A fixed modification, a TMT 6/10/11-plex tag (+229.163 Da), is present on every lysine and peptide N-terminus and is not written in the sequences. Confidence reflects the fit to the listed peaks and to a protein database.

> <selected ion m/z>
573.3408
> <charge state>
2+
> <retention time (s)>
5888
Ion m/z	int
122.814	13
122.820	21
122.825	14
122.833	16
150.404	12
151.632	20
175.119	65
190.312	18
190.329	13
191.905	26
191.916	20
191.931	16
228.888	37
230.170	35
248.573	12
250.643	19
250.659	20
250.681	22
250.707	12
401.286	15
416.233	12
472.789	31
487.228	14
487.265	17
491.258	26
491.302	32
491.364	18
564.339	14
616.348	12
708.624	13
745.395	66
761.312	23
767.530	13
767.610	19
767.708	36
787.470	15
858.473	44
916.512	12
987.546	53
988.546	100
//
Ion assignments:
175.119 → y1
230.170 → intact tag
401.286 → y3
416.233 → b2
564.339 → precursor-H2O 2+
616.348 → b4
745.395 → b5
787.470 → y7
858.473 → b6
Match: EGLSELIR - near certain, 98%
Share of listed intensity explained: 28%
Backbone bonds with an ion: 6 of 7
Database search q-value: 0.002
Precursor neutral mass: 1144.667 Da

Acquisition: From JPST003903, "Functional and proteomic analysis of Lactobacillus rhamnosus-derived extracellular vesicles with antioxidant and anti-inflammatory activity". organism=Lacticaseibacillus rhamnosus. The sample: strain: BS-Pro-8 (KCTC 15876BP); material: bacterial vesicles (extracellular vesicles and cell-derived vesicles, pooled); method: TMT 6-plex, nano-LC C18, Orbitrap Exploris 480; tmt channels: extracellular vesicles and cell-derived vesicles. Proteins were digested with trypsin. MS2 fragmentation method: HCD.